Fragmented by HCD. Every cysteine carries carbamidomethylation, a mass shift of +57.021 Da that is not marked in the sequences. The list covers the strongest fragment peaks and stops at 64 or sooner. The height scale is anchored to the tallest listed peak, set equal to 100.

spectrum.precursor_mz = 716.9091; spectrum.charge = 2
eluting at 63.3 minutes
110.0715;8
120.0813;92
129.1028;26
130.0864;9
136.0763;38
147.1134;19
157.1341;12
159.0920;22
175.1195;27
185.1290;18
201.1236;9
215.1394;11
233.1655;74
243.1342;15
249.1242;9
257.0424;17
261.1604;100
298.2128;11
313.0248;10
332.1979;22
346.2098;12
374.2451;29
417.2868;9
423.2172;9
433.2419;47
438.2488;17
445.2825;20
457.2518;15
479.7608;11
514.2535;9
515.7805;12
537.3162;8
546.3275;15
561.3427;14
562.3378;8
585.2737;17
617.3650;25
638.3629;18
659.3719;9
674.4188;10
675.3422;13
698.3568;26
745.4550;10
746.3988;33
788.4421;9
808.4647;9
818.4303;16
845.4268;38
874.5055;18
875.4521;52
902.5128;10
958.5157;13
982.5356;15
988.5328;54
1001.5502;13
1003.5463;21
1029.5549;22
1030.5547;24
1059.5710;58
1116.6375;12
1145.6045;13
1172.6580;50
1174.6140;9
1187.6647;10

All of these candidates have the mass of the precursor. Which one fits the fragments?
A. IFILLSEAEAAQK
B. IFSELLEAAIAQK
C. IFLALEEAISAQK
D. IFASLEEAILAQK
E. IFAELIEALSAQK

C fits best.

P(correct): 99%
Matched peaks:
  120.0813 Imm-F
  129.1028 y1-18
  130.0864 y1-17
  147.1134 y1
  157.1341 int LA-28
  185.1290 int LA
  201.1236 int IS
  215.1394 int LE-28
  233.1655 a2
  243.1342 int LE
  261.1604 b2
  298.2128 int LAL
  332.1979 int FLA
  346.2098 y3
  374.2451 b3
  417.2868 a4
  433.2419 y4
  445.2825 b4
  546.3275 y5
  617.3650 y6
  875.4521 y8
  988.5328 y9
  1059.5710 y10
  1172.6580 y11